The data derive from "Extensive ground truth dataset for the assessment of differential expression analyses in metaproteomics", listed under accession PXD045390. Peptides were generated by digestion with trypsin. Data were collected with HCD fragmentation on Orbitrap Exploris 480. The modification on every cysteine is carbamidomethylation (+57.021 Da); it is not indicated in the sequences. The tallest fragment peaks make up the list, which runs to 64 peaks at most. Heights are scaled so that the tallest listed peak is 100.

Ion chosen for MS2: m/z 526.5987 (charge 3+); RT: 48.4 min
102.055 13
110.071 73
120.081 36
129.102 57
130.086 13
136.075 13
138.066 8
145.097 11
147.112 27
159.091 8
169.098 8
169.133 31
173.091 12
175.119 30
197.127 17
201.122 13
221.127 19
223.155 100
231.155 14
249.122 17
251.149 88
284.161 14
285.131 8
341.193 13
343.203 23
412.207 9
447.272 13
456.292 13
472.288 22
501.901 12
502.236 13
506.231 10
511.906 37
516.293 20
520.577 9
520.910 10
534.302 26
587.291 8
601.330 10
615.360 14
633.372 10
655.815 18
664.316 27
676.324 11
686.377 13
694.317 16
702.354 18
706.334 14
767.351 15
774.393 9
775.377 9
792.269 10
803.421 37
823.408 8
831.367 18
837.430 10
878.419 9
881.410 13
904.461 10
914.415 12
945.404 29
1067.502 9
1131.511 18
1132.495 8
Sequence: HIPVSVNEDM(+15.99)VGHK (very strong)
Mods: oxidation on M10; Molecular formula: C67H108N20O22S; Calculated monoisotopic mass: 1576.7668 Da; Precursor mass error: +4.7 ppm; Intensity explained: 54%; Cleavages seen: 8 of 13; Neutral mass: 1576.774 Da
Fragment ions: 147.112 is y1 +K | 341.193 is y3 +GH | 587.291 is y5 +M(+15.99)V | 831.367 is y7 +ED | 945.404 is y8 +N | 1131.511 is y10 +SV | 664.316 is y12²⁺ +PV | 251.149 is b2 +HI | 447.272 is b4 +PV | 534.302 is b5 +S | 633.372 is b6 +V | 129.102 is y1-H2O | 130.086 is y1-NH3 | 881.410 is y8-CH4SO | 1067.502 is y10-CH4SO | 655.815 is y12-NH3²⁺ | 516.293 is b5-H2O | 615.360 is b6-H2O | 223.155 is a2 | 169.133 is int PV-CO | 197.127 is int PV | 284.161 is int PVS | 102.055 is imm E | 110.071 is imm H